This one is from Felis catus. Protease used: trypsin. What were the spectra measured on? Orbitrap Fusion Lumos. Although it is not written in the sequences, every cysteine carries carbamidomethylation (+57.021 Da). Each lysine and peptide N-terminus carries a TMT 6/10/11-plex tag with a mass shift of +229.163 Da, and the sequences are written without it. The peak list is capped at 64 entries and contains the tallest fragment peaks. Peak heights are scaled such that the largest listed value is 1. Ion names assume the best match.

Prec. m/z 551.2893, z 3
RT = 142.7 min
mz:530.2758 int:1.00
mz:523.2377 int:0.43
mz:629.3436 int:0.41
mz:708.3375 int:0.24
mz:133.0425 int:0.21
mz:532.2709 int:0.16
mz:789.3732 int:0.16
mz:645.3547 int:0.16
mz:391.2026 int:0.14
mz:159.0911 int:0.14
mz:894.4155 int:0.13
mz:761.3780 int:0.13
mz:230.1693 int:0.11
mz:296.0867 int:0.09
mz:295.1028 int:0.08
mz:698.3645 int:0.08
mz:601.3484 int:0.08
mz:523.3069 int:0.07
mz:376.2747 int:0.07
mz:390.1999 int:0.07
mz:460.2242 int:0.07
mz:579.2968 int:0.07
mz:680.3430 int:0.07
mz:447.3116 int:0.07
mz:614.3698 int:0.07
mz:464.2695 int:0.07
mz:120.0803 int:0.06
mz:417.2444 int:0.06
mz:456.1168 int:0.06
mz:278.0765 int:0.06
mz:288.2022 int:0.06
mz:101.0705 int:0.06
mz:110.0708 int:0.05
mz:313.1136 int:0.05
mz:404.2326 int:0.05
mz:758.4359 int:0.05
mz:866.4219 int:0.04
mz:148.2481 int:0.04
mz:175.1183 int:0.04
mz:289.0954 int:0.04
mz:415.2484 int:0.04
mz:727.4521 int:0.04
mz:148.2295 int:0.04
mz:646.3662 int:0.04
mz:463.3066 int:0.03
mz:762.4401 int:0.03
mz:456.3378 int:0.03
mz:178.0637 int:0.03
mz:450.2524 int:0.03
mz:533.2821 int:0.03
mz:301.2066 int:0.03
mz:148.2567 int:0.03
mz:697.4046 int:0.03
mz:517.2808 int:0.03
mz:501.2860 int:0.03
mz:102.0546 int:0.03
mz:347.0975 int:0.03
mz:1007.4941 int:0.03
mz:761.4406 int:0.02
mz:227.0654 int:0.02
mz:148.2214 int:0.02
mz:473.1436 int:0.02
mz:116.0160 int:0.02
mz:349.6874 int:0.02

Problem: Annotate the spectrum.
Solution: 175.1183 (y1); 288.2022 (y2); 417.2444 (y3); 532.2709 (y4); 645.3547 (y5); 758.4359 (y6); 450.2524 (b2); 579.2968 (b3); 708.3375 (b4); 894.4155 (b5); 1007.4941 (b6); 680.3430 (a4); 866.4219 (a5); 102.0546 (immonium E); 159.0911 (immonium W); 230.1693 (tag ion)

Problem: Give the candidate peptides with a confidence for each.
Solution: GYEEWLLN[+0.9840]EIR [confident]

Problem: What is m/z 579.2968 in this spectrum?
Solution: Peak m/z 579.2968 -> b3: the first 3 residues (GYE), charge 1+.

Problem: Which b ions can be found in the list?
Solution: b2, b3, b4, b5 and b6.

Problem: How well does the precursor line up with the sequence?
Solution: The theoretical m/z is 551.2892, which gives an error of +0.3 ppm.

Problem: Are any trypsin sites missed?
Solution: There are none.